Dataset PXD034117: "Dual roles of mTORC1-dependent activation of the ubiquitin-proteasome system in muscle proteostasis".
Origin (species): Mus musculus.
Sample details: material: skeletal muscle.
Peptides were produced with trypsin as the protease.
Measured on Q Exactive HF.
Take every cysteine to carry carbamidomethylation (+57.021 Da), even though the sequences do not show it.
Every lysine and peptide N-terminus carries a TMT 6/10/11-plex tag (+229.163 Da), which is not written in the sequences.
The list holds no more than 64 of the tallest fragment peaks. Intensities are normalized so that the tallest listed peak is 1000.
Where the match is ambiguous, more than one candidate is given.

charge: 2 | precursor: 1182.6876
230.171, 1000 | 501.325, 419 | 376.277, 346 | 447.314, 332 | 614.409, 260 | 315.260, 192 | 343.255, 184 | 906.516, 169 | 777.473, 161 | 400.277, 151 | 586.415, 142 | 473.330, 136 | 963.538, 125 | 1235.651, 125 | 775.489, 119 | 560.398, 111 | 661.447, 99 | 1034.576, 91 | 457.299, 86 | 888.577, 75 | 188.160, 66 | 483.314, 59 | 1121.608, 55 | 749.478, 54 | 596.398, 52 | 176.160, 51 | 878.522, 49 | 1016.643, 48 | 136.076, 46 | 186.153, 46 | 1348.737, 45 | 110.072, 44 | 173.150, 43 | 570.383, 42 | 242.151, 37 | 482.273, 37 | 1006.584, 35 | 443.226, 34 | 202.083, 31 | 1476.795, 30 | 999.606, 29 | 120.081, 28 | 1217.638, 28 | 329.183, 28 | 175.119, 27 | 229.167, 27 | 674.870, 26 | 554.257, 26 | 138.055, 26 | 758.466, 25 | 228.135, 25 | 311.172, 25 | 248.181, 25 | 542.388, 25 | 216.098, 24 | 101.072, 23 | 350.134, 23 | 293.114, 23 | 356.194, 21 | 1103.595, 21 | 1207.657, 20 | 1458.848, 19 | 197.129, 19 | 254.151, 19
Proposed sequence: IGTIYEGASNIQLNTIAK
Reliability: 99%
Mods: only the fixed ones
Molecular formula: C100[13C]8H180N24[15N]2O32
Cleavages seen: 17 of 17
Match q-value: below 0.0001
Source protein: Short/branched chain specific acyl-CoA dehydrogenase, mitochondrial (Acadsb, Q9DBL1)
Location: 409-426
Measured neutral mass: 2363.361 Da
Peak identities:
  376.277 y1
  447.314 y2
  560.398 y3
  661.447 y4
  775.489 y5
  888.577 y6
  1016.643 y7
  1458.848 y12
  343.255 b1
  400.277 b2
  501.325 b3
  614.409 b4
  777.473 b5
  906.516 b6
  963.538 b7
  1034.576 b8
  1121.608 b9
  1235.651 b10
  1348.737 b11
  1476.795 b12
  542.388 y3-H2O
  758.466 y5-NH3
  999.606 y7-NH3
  483.314 b3-H2O
  596.398 b4-H2O
  1103.595 b9-H2O
  1217.638 b10-H2O
  315.260 a1
  473.330 a3
  586.415 a4
  749.478 a5
  878.522 a6
  1006.584 a8
  1207.657 a10
  202.083 internal SN
  216.098 internal NT
  228.135 internal NI
  242.151 internal IQ
  293.114 internal YE
  311.172 internal LNT-H2O
  329.183 internal LNT
  350.134 internal YEG
  356.194 internal NIQ
  443.226 internal SNIQ
  101.072 immonium Q
  136.076 immonium Y
  230.171 tag ion